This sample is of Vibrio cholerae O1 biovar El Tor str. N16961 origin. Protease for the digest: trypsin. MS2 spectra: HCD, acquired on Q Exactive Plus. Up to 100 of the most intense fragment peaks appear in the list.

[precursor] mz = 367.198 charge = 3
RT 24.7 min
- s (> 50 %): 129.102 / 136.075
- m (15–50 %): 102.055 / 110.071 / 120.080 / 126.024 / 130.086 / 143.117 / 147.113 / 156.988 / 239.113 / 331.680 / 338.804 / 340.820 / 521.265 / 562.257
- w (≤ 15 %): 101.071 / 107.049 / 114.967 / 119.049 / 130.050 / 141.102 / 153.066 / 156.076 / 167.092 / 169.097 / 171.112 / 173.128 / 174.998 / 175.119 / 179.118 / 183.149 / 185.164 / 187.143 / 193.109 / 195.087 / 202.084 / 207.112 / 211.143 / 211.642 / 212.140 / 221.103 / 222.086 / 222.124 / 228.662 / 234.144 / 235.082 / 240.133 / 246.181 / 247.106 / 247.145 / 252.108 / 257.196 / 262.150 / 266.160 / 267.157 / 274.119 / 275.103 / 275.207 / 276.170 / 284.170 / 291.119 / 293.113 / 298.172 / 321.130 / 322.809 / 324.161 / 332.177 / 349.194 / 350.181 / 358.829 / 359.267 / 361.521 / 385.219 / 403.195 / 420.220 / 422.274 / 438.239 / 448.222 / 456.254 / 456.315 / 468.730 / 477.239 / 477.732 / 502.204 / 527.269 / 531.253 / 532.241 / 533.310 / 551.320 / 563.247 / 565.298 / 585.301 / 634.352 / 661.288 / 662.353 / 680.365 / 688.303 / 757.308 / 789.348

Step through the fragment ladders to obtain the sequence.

The precursor ion (m/z 367.198, charge 3+) has a neutral mass of 1098.572 Da.

y ions read from the C-terminal end; the starting point is water plus a proton (19.018):
y1 147.113: +128.095 = K
y2 275.207: +128.094 = K
y3 422.274: +147.067 = F
y4 551.320: +129.046 = E
y5 680.365: +129.045 = E
How far from the last y ion to MH+? 419.21 = an open gap

Combined: <gap 419.21>EEFKK. These steps give only the mass of each gap.

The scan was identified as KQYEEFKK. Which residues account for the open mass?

Gap 419.21 -> KQY (419.217)
Its calculated mass is 1098.571 Da, and the precursor gives 1098.572.

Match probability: 99%
Annotation: Imm-Q 101.071 | Imm-E 102.055 | b2-H2O^2+ 120.080 | y1-H2O 129.102 | y1-NH3 130.086 | Imm-Y 136.075 | y1 147.113 | y3^2+ 211.642 | b2-NH3 240.133 | y2-H2O 257.196 | y4-H2O^2+ 267.157 | y2 275.207 | y5-H2O^2+ 331.680 | precursor-NH3^3+ 361.521 | b3-NH3 403.195 | b3 420.220 | y3 422.274 | b7-NH3^2+ 468.730 | b7^2+ 477.239 | y7-NH3^2+ 477.732 | b4-H2O 531.253 | b4-NH3 532.241 | y4-H2O 533.310 | y4 551.320 | b5-NH3 661.288 | y5-H2O 662.353 | y5 680.365